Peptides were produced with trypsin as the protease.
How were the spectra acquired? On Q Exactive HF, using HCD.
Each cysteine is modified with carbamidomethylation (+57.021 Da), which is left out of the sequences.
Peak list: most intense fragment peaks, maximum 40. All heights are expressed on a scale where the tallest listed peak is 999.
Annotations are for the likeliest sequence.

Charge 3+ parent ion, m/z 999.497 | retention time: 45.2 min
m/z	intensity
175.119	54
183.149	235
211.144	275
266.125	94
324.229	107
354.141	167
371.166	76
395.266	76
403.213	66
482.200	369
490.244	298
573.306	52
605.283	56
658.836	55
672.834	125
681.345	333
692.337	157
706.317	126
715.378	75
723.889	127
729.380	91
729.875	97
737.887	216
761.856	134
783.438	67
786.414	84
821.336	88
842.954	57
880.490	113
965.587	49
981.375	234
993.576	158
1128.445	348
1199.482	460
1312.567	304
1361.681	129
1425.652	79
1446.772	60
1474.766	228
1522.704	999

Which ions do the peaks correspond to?
y(1)+ +R	175.119
y(3)+ +PM	403.213
y(4)+ +S	490.244
y(6)+ +TD	706.317
y(8)+ +CD	981.375
y(9)+ +F	1128.445
y(10)+ +A	1199.482
y(11)+ +I	1312.567
y(12)+ +I	1425.652
y(13)+ +P	1522.704
y(13)++	761.856
b(3)+ +TDH	354.141
b(4)+ +Q	482.200
b(6)+ +PI	692.337
b(13)+	1361.681
b(13)++	681.345
b(14)+ +I	1474.766
b(14)++	737.887
b(15)++ +P	786.414
b(16)++ +I	842.954
b(13)-NH3++	672.834
b(14)-NH3++	729.380
a(14)+	1446.772
PI-CO internal	183.149
PI internal	211.144
HQ internal	266.125
IPI internal	324.229
PIIA internal	395.266
b(14)-NH3++ 13C	729.875

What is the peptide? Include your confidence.
TDHQPIKEGALGNIPIIAFCDTDSPMR
Reliability: near certain
Alternative assignments: none

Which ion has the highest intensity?
The signal at m/z 1522.704 corresponds to y(13)+, namely the last 13 residues (PIIAFCDTDSPMR), charge 1+.